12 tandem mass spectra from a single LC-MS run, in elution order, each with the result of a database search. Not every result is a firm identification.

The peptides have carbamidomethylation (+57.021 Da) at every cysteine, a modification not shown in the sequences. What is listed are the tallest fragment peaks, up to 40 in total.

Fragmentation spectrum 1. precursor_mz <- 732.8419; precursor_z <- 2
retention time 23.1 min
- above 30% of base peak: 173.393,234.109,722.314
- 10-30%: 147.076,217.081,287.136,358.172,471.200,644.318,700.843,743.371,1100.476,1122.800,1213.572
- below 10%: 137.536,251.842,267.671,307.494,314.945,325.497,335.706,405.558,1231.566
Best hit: ASQATGGAVGCGTISQ - very likely
Peak annotations:
* 147.076 = y1
* 217.081 = y2-NH3
* 234.109 = y2
* 287.136 = b3
* 358.172 = b4
* 722.314 = y7
* 743.371 = b9
* 1100.476 = b13-H2O
* 1213.572 = b14-H2O
* 1231.566 = b14

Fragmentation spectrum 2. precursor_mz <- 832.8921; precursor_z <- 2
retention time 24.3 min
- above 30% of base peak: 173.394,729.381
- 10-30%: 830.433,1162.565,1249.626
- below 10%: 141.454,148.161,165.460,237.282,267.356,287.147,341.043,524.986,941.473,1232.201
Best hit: ASEQSGFQTPPVDSSK - very likely
Peak annotations:
* 729.381 = y7
* 830.433 = y8
* 941.473 = y9-NH3
* 1162.565 = y11
* 1249.626 = y12

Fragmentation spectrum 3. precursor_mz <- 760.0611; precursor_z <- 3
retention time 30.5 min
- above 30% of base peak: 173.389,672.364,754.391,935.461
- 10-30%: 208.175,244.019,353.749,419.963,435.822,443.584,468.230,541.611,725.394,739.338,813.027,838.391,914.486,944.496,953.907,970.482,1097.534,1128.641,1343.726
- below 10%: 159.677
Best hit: KAELNTSLSLANTPVYSNNNK - very likely
Peak annotations:
* 468.230 = y8 2+
* 672.364 = b13 2+
* 739.338 = y6
* 754.391 = parent-NH3 3+
* 838.391 = y7
* 935.461 = y8
* 944.496 = b9
* 1128.641 = b11
* 1343.726 = b13

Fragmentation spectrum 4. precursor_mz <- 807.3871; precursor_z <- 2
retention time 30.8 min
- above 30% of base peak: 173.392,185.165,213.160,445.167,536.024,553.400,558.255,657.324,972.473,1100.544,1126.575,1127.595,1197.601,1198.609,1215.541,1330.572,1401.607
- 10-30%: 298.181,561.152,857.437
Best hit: VLADDGADTVVLDSSH - near certain
Peak annotations:
* 185.165 = a2
* 213.160 = b2
* 445.167 = y4
* 558.255 = y5
* 657.324 = y6
* 857.437 = y8
* 972.473 = y9
* 1215.541 = y12
* 1330.572 = y13
* 1401.607 = y14

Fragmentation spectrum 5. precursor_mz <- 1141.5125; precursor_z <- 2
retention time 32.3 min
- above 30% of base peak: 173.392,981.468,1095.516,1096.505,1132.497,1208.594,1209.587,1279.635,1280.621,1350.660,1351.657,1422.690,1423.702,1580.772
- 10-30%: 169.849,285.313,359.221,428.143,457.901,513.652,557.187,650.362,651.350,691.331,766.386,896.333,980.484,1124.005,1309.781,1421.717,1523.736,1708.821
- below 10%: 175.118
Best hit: QNSDEQGTAAAIDNTDFQ[+0.9840]LSR - very likely
Peak annotations:
* 175.118 = y1
* 428.143 = b4-NH3
* 557.187 = b5-NH3
* 651.350 = y5
* 766.386 = y6
* 981.468 = y8
* 1096.505 = y9
* 1132.497 = parent-H2O 2+
* 1209.587 = y10
* 1280.621 = y11
* 1351.657 = y12
* 1422.690 = y13
* 1423.702 = y13 13C
* 1523.736 = y14
* 1580.772 = y15
* 1708.821 = y16

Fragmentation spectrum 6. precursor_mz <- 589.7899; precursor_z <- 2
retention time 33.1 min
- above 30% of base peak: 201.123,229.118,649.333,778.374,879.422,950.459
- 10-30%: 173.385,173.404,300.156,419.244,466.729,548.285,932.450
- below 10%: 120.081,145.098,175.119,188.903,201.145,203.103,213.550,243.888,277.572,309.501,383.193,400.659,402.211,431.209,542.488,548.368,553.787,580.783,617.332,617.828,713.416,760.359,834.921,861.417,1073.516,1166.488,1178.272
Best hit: DLATETQ[+0.9840]MLR - near certain
Peak annotations:
* 175.119 = y1
* 201.123 = a2
* 229.118 = b2
* 300.156 = b3
* 383.193 = b4-H2O
* 419.244 = y3
* 431.209 = y7-H2O 2+
* 466.729 = y8-H2O 2+
* 548.285 = y4
* 580.783 = parent-H2O 2+
* 649.333 = y5
* 760.359 = y6-H2O
* 778.374 = y6
* 861.417 = y7-H2O
* 879.422 = y7
* 932.450 = y8-H2O
* 950.459 = y8

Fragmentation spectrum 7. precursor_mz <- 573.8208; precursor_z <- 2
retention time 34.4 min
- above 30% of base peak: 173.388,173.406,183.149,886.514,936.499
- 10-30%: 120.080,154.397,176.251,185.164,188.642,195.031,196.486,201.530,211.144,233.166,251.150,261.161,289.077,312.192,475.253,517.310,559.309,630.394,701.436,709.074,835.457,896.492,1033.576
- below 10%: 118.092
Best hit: PLTYIVGPMR - likely
Peak annotations:
* 183.149 = a2
* 211.144 = b2
* 312.192 = b3
* 475.253 = b4
* 559.309 = y5
* 835.457 = y7
* 936.499 = y8

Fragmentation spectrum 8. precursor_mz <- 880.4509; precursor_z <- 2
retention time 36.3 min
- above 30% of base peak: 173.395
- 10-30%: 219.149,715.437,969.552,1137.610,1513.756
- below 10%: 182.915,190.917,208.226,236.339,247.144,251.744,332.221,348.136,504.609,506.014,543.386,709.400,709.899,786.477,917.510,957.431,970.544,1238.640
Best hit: FVSSTTGYMAGN[+0.9840]GIILK - very likely
Peak annotations:
* 219.149 = a2
* 247.144 = b2
* 543.386 = y5
* 715.437 = y7
* 786.477 = y8
* 917.510 = y9
* 1137.610 = y11
* 1238.640 = y12
* 1513.756 = y15

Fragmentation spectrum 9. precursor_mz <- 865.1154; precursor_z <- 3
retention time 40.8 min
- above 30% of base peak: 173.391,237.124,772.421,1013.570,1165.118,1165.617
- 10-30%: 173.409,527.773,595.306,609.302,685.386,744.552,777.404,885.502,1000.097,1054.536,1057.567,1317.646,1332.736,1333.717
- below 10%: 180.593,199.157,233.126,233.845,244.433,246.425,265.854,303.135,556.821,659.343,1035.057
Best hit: TYPYGSTAAHVLGYVGAISPQ[+0.9840]QLAK - toss-up or TYPYGSTAAHVLGYVGAISPQQ[+0.9840]LAK - toss-up
Too few site-determining ions to place the modification firmly.
Peak annotations, assuming the first:
* 237.124 = a2
* 556.821 = y11 2+
* 685.386 = y6
* 772.421 = y7
* 885.502 = y8
* 1013.570 = y10
* 1035.057 = y21 2+
* 1165.118 = y23 2+
* 1165.617 = y23 2+ 13C
* 1332.736 = y13

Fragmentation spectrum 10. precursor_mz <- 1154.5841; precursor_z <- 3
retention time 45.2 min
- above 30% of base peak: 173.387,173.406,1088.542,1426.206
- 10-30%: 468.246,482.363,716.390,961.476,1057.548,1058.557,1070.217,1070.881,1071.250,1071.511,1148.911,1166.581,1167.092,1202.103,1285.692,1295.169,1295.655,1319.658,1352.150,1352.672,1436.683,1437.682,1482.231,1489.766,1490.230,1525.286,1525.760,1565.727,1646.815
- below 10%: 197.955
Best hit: LGQLAQFN[+0.9840]SVAGVPWTLIEPNEQHDWINQR - very likely
Peak annotations:
* 716.390 = y5
* 1088.542 = y17 2+
* 1148.911 = parent-NH3 3+
* 1166.581 = y19 2+
* 1167.092 = y19 2+ 13C
* 1202.103 = y20 2+
* 1295.169 = y22 2+
* 1352.672 = y23 2+
* 1426.206 = y24 2+
* 1436.683 = y11
* 1437.682 = y11 13C
* 1490.230 = y25 2+
* 1525.760 = y26 2+
* 1565.727 = y12

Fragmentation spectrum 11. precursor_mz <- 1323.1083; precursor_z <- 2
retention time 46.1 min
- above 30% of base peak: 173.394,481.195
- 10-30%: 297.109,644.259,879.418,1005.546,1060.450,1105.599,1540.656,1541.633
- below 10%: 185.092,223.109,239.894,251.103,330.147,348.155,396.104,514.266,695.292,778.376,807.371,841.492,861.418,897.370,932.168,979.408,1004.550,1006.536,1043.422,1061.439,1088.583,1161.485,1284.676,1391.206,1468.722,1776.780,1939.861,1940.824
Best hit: LLPPFATTYTPSYSGAGGGYYPSYD - very likely
Peak annotations:
* 297.109 = y2
* 330.147 = int. PSY-H2O
* 348.155 = int. PSY
* 481.195 = y4
* 514.266 = int. PPFAT
* 644.259 = y5
* 841.492 = b8
* 1004.550 = b9
* 1105.599 = b10

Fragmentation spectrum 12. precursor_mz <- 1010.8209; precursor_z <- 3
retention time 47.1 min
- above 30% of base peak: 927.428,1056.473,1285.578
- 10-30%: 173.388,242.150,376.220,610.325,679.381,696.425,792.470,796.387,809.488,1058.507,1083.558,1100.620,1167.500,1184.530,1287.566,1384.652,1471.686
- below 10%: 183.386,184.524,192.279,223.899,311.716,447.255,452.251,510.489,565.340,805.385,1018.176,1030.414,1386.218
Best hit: GLALNLNLQYAN[+0.9840]GNTSVTQEMDAYASAAK with an M+1 precursor - likely or GLALNLNLQYANGN[+0.9840]TSVTQEMDAYASAAK with an M+1 precursor - long shot or GLALNLNLQYAN[+0.9840]GN[+0.9840]TSVTQEMDAYASAAK - long shot
A deamidated peptide is hard to tell from a heavier isotope of the unmodified one.
Peak annotations, assuming the first:
* 242.150 = b3
* 376.220 = y4
* 447.255 = y5
* 452.251 = b5-NH3
* 565.340 = b6-NH3
* 610.325 = y6
* 679.381 = b7-NH3
* 792.470 = b8-NH3
* 796.387 = y8
* 809.488 = b8
* 927.428 = y9
* 1056.473 = y10
* 1100.620 = b10
* 1167.500 = y11-NH3
* 1184.530 = y11
* 1285.578 = y12
* 1384.652 = y13
* 1471.686 = y14

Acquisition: The specimen is from Ferrimicrobium acidiphilum DSM 19497. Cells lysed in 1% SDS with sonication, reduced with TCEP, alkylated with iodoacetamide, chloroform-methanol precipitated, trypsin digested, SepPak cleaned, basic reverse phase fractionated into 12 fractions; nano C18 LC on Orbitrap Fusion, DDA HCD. Sample conditions: run type: fraction series; strain: DSM 19497; material: cells; fraction: basic reverse phase fraction 04. Proteins were digested with trypsin. The instrument was Orbitrap Fusion, and the fragmentation method was HCD.